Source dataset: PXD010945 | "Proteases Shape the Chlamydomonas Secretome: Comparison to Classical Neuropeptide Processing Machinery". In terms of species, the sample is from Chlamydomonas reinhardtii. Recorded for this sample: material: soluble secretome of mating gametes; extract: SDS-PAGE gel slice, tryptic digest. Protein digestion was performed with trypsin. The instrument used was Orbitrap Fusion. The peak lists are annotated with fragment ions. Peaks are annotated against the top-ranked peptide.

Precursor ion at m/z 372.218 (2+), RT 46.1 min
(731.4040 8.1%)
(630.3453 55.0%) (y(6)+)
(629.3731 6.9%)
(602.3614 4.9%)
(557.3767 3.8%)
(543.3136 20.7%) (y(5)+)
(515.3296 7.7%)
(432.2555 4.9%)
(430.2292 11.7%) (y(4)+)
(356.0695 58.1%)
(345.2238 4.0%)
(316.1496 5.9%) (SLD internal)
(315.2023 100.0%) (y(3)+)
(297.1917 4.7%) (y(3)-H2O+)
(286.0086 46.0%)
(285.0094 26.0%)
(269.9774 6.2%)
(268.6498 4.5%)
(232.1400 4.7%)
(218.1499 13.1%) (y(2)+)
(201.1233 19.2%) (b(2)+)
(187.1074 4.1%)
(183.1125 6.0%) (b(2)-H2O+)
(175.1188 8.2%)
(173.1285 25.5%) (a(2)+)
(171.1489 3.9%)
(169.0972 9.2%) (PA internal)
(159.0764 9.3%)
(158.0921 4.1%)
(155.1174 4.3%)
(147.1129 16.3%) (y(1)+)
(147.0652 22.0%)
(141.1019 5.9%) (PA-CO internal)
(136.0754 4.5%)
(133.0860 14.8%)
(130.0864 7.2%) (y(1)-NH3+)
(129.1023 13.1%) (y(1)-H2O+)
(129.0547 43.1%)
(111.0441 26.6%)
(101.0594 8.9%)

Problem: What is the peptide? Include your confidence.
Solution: LSLDPAK, 0.99